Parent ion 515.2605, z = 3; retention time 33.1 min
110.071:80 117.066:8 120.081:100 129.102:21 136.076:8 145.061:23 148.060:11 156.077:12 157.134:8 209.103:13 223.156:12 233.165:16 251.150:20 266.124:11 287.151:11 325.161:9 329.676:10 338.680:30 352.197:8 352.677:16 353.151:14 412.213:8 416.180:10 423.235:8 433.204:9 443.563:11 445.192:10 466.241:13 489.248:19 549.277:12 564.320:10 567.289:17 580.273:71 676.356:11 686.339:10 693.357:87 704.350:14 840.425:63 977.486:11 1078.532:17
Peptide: SGAHLTHFLFREE
Chance of being right: 99%
Competing matches: -
PTMs: none
Precursor neutral mass: 1542.760 Da
Annotated peaks:
120.081 → imm. F
693.357 → y5
110.071 → imm. H
580.273 → y4
840.425 → y6
145.061 → b2
251.150 → HL internal
489.248 → y7++
1078.532 → y8
567.289 → b6
352.677 → b7++
704.350 → b7
466.241 → b5
209.103 → AH internal
549.277 → b6-H2O
223.156 → HL-CO internal
977.486 → y7
676.356 → a7
148.060 → y1
266.124 → GAH internal
443.563 → y10+++
686.339 → b7-H2O
416.180 → y3-NH3
433.204 → y3
352.197 → HLT internal
117.066 → a2
423.235 → AHLT internal

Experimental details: The sample: run type: standard. Fragmentation was carried out by HCD. The sample consists of synthetic peptides.